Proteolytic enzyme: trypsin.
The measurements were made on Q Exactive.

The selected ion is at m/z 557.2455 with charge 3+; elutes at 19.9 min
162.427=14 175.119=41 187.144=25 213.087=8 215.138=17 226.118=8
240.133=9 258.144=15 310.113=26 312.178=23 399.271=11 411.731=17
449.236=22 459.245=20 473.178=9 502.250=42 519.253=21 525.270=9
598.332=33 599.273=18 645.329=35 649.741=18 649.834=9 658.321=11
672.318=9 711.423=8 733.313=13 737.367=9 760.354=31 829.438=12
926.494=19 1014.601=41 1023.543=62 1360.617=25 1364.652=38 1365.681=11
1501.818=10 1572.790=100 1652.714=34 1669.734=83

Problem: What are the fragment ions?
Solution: y1 +R = 175.119 | y2 +H = 312.178 | y3 +F = 459.245 | y4 +W = 645.329 | y5 +D = 760.354 | y9++ = 599.273 | y10 +Y = 1360.617 | b3 +DGH = 310.113 | b4 +Y = 473.178 | precursor = 1669.734

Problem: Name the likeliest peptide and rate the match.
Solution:
1. DGHYHGDKDWFHR	99%